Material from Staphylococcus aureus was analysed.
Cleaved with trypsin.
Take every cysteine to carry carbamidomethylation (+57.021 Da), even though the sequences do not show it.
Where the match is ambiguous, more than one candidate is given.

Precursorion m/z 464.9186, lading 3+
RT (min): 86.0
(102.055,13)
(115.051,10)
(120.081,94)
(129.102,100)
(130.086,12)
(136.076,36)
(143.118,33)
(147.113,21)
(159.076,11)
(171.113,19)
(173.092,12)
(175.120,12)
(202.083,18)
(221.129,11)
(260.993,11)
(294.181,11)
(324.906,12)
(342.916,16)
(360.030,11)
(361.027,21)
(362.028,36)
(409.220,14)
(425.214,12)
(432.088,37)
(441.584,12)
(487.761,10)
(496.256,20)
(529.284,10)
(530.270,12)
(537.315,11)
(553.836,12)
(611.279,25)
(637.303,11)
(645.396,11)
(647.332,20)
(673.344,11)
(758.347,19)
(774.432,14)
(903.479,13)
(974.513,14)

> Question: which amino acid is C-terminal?
Lysine, K.

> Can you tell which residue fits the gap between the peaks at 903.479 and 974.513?
gap=71.034; residue=alanine (A); residue mass=71.037

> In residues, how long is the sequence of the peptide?
13 residues in total.

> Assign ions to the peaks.
102.06 immonium E; 120.08 immonium F; 129.10 y1-18; 130.09 y1-17; 143.12 a2; 147.11 y1; 171.11 b2; 487.76 y9^2+; 529.28 y10-18^2+; 645.40 y6; 647.33 y12^2+; 774.43 y7; 903.48 y8; 974.51 y9

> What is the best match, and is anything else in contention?
* VAFTAEEAVEKAK [0.99]
Probable second peptide in the scan: THNQGVFDAYSR [z=3] - 175.12 y1; 425.21 y3; 611.28 y5; 637.30 b6; 758.35 y6